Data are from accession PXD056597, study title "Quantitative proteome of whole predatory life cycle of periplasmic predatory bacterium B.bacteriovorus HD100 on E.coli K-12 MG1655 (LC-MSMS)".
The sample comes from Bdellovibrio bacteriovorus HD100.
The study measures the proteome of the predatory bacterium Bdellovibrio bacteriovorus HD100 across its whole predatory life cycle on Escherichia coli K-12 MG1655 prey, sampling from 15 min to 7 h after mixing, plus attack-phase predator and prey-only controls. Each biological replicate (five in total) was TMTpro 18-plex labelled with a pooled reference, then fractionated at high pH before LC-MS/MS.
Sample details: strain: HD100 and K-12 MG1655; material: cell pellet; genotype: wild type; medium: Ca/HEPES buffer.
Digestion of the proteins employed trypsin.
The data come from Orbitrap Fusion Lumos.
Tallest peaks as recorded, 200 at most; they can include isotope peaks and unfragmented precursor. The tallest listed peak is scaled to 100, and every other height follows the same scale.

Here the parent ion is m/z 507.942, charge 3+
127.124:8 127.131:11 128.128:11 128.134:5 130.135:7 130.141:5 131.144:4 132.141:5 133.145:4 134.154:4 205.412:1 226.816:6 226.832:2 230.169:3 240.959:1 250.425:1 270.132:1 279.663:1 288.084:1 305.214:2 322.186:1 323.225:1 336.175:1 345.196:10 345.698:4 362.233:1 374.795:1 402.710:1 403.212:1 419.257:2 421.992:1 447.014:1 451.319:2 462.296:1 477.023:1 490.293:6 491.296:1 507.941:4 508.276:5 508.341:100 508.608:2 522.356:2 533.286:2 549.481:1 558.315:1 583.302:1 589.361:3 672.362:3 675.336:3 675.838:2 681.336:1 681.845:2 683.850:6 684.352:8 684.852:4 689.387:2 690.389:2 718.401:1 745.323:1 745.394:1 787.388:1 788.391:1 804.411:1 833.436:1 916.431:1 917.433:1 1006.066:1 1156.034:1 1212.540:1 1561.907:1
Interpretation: (tmtpro)-GGAVEDGGMLRR 99%
PTMs: a TMTpro tag on the N-terminus
Formula: C56[13C]7H109N19[15N]2O20S
Backbone bonds with an ion: 6 of 11
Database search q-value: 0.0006
Species: Bdellovibrio bacteriovorus
Observed mass: 1520.804 Da
Order not fixed by the main ion series: G7-R12
Assigned peaks:
| m/z | ion |
|---|---|
| 127.124 | tag reporter |
| 127.131 | tag reporter |
| 128.128 | tag reporter |
| 128.134 | tag reporter |
| 130.135 | tag reporter |
| 130.141 | tag reporter |
| 131.144 | tag reporter |
| 132.141 | tag reporter |
| 133.145 | tag reporter |
| 134.154 | tag reporter |
| 279.663 | y4-NH3++ |
| 305.214 | cleaved tag |
| 345.196 | y6++ |
| 345.698 | y6++ isotope |
| 362.233 | b1 |
| 402.710 | y7++ |
| 403.212 | y7++ isotope |
| 419.257 | b2 |
| 462.296 | a3 |
| 490.293 | b3 |
| 491.296 | b3 isotope |
| 507.941 | parent+++ |
| 508.276 | parent+++ isotope |
| 508.608 | parent+++ 2nd isotope |
| 558.315 | y4-NH3 |
| 589.361 | b4 |
| 672.362 | y6-NH3 |
| 689.387 | y6 |
| 690.389 | y6 isotope |
| 718.401 | b5 |
| 787.388 | y7-NH3 |
| 788.391 | y7-NH3 isotope |
| 804.411 | y7 |
| 833.436 | b6 |
| 916.431 | y8-NH3 |
| 917.433 | y8-NH3 isotope |